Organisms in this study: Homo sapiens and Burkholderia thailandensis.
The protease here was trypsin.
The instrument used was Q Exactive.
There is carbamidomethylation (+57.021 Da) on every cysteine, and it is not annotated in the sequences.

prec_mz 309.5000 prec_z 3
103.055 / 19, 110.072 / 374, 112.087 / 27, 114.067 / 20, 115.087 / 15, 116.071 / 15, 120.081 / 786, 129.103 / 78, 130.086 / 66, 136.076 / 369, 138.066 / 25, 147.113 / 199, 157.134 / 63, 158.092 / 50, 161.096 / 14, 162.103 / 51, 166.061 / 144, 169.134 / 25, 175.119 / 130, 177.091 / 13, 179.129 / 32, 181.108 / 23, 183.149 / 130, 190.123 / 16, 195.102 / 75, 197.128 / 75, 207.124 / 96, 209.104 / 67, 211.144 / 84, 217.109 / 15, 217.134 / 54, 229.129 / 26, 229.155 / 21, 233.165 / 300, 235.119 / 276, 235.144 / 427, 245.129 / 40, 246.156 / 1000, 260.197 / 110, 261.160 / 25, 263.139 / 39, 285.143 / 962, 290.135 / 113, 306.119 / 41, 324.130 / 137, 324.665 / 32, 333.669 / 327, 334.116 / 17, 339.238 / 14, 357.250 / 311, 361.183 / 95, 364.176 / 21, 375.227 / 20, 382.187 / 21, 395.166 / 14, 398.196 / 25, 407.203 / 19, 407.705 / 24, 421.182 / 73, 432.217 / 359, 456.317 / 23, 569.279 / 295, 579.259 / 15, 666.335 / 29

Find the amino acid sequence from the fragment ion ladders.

Taking the precursor at m/z 309.5000 with its charge of 3+, we get a neutral mass of 925.478 Da.

Take water plus a proton (19.018) as the start and read the y series from the C-terminus:
y1 175.119: +156.101 = R
y2 246.156: +71.037 = A
y3 361.183: +115.027 = D
y4 432.217: +71.034 = A
y5 569.279: +137.062 = H
y6 666.335: +97.056 = P
Final y -> MH+: 260.15 = a gap that may be F + L/I (this step gives no order)

These steps get as far as {260.15}PHADAR, leaving the gaps open.

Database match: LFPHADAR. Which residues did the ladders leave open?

- LF: calculated 260.152, observed 260.15
Peptide mass: 925.477 Da (calculated).

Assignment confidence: confident, 99%
Fragment assignments: immonium H 110.072 | immonium R-NH3 112.087 | immonium F 120.081 | y1-NH3 158.092 | y1 175.119 | HA-CO internal 181.108 | PH-CO internal 207.124 | HA internal 209.104 | FP-CO internal 217.134 | y2-NH3 229.129 | a2 233.165 | PH internal 235.119 | FP internal 245.129 | y2 246.156 | b2 261.160 | y5^2+ 285.143 | HAD internal 324.130 | y6-H2O^2+ 324.665 | y6^2+ 333.669 | y3 361.183 | FPH internal 382.187 | HADA internal 395.166 | y7-H2O^2+ 398.196 | y7^2+ 407.203 | PHAD internal 421.182 | y4 432.217 | y5 569.279 | y6 666.335